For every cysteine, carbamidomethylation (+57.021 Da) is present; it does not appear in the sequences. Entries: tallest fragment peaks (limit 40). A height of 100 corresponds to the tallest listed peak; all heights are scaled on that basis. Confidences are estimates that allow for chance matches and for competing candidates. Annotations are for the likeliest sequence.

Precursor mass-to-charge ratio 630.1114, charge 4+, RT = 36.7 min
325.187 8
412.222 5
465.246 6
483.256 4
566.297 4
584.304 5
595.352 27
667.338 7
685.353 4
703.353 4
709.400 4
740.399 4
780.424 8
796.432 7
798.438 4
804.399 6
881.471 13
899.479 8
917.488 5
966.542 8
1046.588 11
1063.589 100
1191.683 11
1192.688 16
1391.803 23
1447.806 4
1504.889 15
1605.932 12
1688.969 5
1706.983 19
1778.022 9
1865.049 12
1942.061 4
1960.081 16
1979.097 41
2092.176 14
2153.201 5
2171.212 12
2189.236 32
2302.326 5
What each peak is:
325.187  internal-NIP
412.222  internal-PINS
483.256  internal-PINSA
566.297  internal-PGLSNP
584.304  internal-PINSAT
595.352  y(5)
709.400  y(6)
740.399  b(7)
796.432  y(7)
966.542  y(9)
1046.588  y(20)(2+)
1063.589  y(10)
1191.683  y(11)
1391.803  y(13)
1504.889  y(14)
1605.932  y(15)
1688.969  y(16)-H2O
1706.983  y(16)
1778.022  y(17)
1865.049  y(18)
1979.097  y(19)
2092.176  y(20)
2171.212  y(21)-H2O
2189.236  y(21)
2302.326  y(22)
Call: TNIPINSATTLTVKPGLSNPHTIK 99%
Molecular formula: C111H189N31O35
Calculated monoisotopic mass: 2516.3962 Da
Precursor error: +8.0 ppm
Matched intensity: 78%
Bond coverage: 16 of 23
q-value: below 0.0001
Protein's organism: Chryseobacterium nematophagum
Neutral mass: 2516.416 Da
Residues whose order the peaks leave open: T1-N2, T12-V13, G16-L17, P20-K24

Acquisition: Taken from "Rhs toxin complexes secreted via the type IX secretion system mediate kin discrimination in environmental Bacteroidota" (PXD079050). The sample was obtained from Chryseobacterium nematophagum. Experimental condition: material: culture supernatant (secreted proteins); genotype: wild type; time: overnight culture; extract: TCA precipitation. Proteins were proteolysed with trypsin. Spectra were acquired on timsTOF HT.